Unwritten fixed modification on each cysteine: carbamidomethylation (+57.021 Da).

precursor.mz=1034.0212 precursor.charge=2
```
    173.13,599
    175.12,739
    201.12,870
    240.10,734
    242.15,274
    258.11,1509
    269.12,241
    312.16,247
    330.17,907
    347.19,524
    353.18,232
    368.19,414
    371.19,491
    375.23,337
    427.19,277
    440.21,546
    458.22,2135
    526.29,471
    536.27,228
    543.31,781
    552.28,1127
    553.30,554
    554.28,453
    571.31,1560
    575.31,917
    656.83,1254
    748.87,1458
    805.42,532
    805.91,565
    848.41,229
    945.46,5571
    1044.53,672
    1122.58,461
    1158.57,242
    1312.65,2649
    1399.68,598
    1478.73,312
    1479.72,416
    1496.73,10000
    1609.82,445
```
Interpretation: SLEQLPSPGNVPGTDAESLR, almost certain
PTMs: none
Chemical formula: C87H143N25O33
Calculated monoisotopic mass: 2066.0280 Da
Bond coverage: 13 of 19
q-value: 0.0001
Protein: Ferredoxin-dependent glutamate synthase 1 (gltB, P55037)
Observed mass: 2066.028 Da
Residues the ladder does not order: S1-L2, P8-G9, G13-D15, A16-E17, S18-L19
Marked peaks:
```
    173.13,599 "a2"
    175.12,739 "y1"
    201.12,870 "b2"
    240.10,734 "int(EQ-H2O)"
    242.15,274 "int(QL)"
    258.11,1509 "int(EQ)"
    269.12,241 "int(PGN)"
    312.16,247 "b3-H2O"
    330.17,907 "b3"
    347.19,524 "unknown"
    353.18,232 "int(LEQ-H2O)"
    368.19,414 "int(PGNV)"
    371.19,491 "int(LEQ)"
    375.23,337 "y3"
    427.19,277 "unknown"
    440.21,546 "b4-H2O"
    458.22,2135 "b4"
    526.29,471 "unknown"
    536.27,228 "unknown"
    543.31,781 "a5"
    552.28,1127 "int(PSPGNV)"
    553.30,554 "b5-H2O"
    554.28,453 "b5-NH3"
    571.31,1560 "b5"
    575.31,917 "y5"
    656.83,1254 "y13++"
    748.87,1458 "y15++"
    805.42,532 "unknown"
    805.91,565 "unknown"
    848.41,229 "y8"
    945.46,5571 "y9"
    1044.53,672 "y10"
    1122.58,461 "b11"
    1158.57,242 "y11"
    1312.65,2649 "y13"
    1399.68,598 "y14"
    1478.73,312 "y15-H2O"
    1479.72,416 "y15-NH3"
    1496.73,10000 "y15"
    1609.82,445 "y16"
```

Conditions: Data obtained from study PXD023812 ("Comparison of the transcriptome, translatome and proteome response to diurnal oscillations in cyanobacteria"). The material is from Synechocystis sp. PCC 6803 substr. GT-I. Sample details: strain: PCC 6803 substrain GT-I; material: cells; medium: BG-11; setting: turbidostat photobioreactor, artificial day-night light regime, 7% CO2. The protease used was trypsin. MS instrument: Q Exactive HF | fragmentation: HCD.